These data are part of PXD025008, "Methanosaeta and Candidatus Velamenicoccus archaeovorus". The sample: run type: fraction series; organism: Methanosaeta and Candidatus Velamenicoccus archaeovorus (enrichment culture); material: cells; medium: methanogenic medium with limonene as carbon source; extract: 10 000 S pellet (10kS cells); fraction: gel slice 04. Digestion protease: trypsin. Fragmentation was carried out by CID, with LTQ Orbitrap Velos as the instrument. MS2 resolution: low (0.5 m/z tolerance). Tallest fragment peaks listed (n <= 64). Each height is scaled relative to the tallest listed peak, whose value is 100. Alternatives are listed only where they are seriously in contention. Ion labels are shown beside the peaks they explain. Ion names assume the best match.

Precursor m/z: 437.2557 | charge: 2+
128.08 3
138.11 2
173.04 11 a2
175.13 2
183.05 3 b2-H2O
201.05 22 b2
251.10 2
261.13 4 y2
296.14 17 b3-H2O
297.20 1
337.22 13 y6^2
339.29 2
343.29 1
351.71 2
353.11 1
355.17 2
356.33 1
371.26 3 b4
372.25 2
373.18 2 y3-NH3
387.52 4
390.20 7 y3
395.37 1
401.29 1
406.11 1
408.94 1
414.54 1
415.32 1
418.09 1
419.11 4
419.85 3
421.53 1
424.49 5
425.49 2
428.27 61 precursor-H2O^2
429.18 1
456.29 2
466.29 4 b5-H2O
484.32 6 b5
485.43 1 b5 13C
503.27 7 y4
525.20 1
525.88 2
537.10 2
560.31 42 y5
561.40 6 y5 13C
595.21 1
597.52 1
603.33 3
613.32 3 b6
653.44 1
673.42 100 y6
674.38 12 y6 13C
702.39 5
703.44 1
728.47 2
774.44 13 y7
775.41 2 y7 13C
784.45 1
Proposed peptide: VTLGLENK - 80% or VTLGIENK - 20%